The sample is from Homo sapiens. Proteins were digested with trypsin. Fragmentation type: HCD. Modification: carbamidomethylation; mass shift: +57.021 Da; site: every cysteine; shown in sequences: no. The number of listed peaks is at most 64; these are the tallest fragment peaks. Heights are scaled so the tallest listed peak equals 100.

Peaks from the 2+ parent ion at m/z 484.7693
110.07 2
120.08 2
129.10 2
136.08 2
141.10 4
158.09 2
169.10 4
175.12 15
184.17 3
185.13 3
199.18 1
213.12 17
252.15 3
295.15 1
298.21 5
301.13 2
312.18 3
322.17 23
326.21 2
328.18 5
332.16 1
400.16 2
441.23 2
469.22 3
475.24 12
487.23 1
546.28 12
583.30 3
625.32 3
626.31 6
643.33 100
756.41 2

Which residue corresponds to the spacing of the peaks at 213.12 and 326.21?
A residue mass of 113.08, that of leucine or isoleucine (L/I), matches the observed gap of 113.09.

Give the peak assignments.
y1+ +R at 175.12, y2+ +H at 312.18, y3+ +Y at 475.24, y4+ +A at 546.28, y5+ +P at 643.33, y5++ at 322.17, y6+ +I at 756.41, b2+ +(ac)-GL at 213.12, b3+ +I at 326.21, y1-NH3+ at 158.09, y2-NH3+ at 295.15, y5-NH3+ at 626.31, a2+ at 185.13, a3+ at 298.21, int PA-CO at 141.10, int PA at 169.10, int YH at 301.13, int PAY at 332.16, int PAYH at 469.22, immonium H at 110.07, immonium Y at 136.08

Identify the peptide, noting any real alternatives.
  (ac)-GLIPAYHR	secure